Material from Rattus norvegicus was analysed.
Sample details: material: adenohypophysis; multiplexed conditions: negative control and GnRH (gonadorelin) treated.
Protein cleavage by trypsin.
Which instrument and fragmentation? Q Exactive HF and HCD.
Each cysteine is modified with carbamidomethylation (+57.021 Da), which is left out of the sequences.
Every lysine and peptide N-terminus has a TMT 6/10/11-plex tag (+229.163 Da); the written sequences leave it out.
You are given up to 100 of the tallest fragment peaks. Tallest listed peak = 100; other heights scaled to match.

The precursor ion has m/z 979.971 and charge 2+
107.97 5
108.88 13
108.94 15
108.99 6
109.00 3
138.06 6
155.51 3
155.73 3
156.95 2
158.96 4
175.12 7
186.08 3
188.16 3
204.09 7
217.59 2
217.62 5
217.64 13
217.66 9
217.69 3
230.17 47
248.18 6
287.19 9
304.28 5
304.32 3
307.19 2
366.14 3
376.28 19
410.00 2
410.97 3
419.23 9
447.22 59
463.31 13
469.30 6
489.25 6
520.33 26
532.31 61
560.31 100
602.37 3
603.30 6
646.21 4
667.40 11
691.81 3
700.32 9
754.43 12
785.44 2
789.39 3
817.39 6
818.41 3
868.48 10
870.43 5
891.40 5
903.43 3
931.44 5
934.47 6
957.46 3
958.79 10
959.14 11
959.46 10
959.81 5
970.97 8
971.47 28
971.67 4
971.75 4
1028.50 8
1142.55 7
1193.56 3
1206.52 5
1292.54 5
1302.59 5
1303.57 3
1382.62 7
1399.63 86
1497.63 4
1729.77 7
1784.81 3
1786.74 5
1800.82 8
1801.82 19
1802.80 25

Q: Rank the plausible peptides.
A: GCIPCNCNSFGSK (0.99)

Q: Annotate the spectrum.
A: 230.17 = tag ion, 287.19 = b1, 376.28 = y1, 419.23 = a2, 447.22 = b2, 463.31 = y2, 520.33 = y3, 532.31 = a3, 560.31 = b3, 667.40 = y4, 691.81 = y10-NH3^2, 700.32 = y10^2, 754.43 = y5, 789.39 = a5, 817.39 = b5, 868.48 = y6, 931.44 = b6, 970.97 = precursor-H2O^2, 971.47 = precursor-NH3^2, 1028.50 = y7, 1142.55 = y8, 1292.54 = b9, 1302.59 = y9, 1382.62 = y10-NH3, 1399.63 = y10

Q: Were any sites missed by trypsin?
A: Missed cleavages: none.